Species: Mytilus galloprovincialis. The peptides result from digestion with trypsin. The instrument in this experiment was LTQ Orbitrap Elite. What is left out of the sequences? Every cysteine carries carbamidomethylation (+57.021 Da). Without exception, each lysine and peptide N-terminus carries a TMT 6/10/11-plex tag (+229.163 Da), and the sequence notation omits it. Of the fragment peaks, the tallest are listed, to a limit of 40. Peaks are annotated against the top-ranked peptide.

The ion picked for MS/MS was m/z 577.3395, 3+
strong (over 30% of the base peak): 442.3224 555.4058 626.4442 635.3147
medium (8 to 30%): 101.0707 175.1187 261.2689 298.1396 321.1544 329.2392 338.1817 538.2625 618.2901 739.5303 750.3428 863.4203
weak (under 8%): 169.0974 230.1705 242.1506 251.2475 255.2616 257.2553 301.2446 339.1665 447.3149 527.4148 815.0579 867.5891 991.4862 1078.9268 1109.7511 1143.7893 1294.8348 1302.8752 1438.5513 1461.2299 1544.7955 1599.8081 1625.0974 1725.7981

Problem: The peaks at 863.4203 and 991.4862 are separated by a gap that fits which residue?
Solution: It works out to 128.0659, which fits glutamine (Q) (residue mass 128.0586).

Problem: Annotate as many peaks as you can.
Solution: imm Q = 101.0707; internal PA = 169.0974; y1 = 175.1187; intact tag = 230.1705; internal LQ = 242.1506; internal PAE = 298.1396; a1 = 301.2446; y2-NH3 = 321.1544; b1 = 329.2392; y2 = 338.1817; b2 = 442.3224; a3 = 527.4148; y4 = 538.2625; b3 = 555.4058; y5-NH3 = 618.2901; b4 = 626.4442; y5 = 635.3147; b5 = 739.5303; y6 = 750.3428; y7 = 863.4203; b6 = 867.5891; y8 = 991.4862

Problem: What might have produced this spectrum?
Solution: VLLALQLDPAEYR, 99%

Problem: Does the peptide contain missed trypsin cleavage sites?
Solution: It has none.